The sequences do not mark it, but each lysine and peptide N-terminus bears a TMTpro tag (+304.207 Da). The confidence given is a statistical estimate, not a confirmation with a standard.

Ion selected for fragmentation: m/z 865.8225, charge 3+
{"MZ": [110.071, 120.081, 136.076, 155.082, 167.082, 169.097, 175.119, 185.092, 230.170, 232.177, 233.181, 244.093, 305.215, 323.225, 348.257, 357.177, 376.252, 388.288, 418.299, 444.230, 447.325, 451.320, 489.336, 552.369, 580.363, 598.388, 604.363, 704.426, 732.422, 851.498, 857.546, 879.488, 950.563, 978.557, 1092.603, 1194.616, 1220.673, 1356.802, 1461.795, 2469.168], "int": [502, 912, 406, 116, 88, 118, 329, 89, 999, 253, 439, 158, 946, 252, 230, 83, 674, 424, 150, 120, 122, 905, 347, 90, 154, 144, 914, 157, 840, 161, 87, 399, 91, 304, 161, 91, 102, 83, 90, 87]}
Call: ALDQFVNFSEQKEK (almost certain)
Mods: only the fixed ones; Theoretical neutral mass: 2594.4526 Da; Backbone bonds with an ion: 10 of 13; From protein: Structural maintenance of chromosomes protein 3 (SMC3, Q9UQE7); Taxon: Homo sapiens
Fragment matches:
120.081 Imm-F
244.093 internal DQ
305.215 cleaved tag
348.257 a1
357.177 internal LDQ
376.252 b1
451.320 y1
489.336 b2
580.363 y2
604.363 b3
704.426 a4
732.422 b4
851.498 a5
879.488 b5
950.563 a6
978.557 b6
1092.603 b7
1356.802 y6

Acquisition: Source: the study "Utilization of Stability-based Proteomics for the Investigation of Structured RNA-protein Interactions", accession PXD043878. The sample analysed here came from Homo sapiens. Recorded for this sample: strain: LNCaP; material: nuclear lysate. Protein cleavage by trypsin. How were the spectra acquired? On Orbitrap Exploris 480, using HCD.